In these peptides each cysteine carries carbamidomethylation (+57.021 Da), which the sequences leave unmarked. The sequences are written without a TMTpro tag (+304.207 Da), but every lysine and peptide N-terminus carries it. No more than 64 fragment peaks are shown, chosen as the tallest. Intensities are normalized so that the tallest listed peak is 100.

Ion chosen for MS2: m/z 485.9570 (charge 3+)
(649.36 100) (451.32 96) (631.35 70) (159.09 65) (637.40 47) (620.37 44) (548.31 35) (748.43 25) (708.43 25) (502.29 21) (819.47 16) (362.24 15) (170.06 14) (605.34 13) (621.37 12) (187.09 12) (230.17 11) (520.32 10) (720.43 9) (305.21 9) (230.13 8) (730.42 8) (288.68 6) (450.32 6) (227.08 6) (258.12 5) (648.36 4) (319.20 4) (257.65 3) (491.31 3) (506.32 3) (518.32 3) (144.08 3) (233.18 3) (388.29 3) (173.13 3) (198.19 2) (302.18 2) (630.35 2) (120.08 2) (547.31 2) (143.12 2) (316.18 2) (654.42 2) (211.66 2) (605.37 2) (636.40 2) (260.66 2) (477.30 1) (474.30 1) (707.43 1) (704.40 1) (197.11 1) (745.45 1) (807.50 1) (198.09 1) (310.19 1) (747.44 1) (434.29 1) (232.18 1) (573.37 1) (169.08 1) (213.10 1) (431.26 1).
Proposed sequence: GWTVAWK - 0.99
Chemical formula: C58[13C]14H108N12[15N]4O15; Mass error: -2.7 ppm; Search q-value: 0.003; Organism: Streptomyces avidinii; Neutral mass: 1454.849 Da; Stretches of unproven order: none
Annotation: 159.09 -> imm(W), 230.13 -> int(AW-CO), 258.12 -> int(AW), 305.21 -> intact tag, 319.20 -> y2++, 362.24 -> b1, 434.29 -> y1-NH3, 451.32 -> y1, 520.32 -> a2, 548.31 -> b2, 620.37 -> y2-NH3, 621.37 -> a3, 631.35 -> b3-H2O, 637.40 -> y2, 649.36 -> b3, 708.43 -> y3, 720.43 -> a4, 730.42 -> b4-H2O, 748.43 -> b4, 807.50 -> y4, 819.47 -> b5

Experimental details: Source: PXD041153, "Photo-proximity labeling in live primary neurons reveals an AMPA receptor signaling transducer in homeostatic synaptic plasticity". The sample was taken from Rattus norvegicus. The proteins had been digested by trypsin. The instrument was Orbitrap Exploris 480. The peak lists were processed by MaxQuant, which moves fragments of known charge to their 1+ m/z.